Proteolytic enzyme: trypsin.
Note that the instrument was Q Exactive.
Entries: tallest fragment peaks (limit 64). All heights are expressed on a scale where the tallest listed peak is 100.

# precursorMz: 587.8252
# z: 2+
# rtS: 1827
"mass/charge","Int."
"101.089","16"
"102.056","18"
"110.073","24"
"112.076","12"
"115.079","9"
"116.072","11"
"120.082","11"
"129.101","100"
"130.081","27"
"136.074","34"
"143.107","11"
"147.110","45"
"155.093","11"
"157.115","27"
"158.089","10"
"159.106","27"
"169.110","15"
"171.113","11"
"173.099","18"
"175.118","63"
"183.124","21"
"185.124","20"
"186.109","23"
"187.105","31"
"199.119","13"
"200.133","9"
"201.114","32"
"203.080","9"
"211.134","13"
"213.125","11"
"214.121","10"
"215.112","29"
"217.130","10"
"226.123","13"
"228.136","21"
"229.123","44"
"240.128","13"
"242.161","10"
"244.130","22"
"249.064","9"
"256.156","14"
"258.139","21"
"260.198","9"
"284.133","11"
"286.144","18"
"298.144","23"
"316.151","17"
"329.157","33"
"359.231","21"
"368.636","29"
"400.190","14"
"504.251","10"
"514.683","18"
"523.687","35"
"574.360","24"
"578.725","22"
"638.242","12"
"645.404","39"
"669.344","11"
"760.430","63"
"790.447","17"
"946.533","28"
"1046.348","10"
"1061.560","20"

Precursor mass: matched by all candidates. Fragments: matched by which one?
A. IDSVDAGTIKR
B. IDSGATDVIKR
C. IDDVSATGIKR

The answer is IDSVDAGTIKR, option A. Tally of matched b and y ions: 7 for A, 4 for B and 5 for C.

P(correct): 99%
Annotated peaks: 175.118 (y(1)), 298.144 (b(3)-H2O), 316.151 (b(3)), 574.360 (y(5)), 645.404 (y(6)), 760.430 (y(7)), 946.533 (y(9)), 1061.560 (y(10))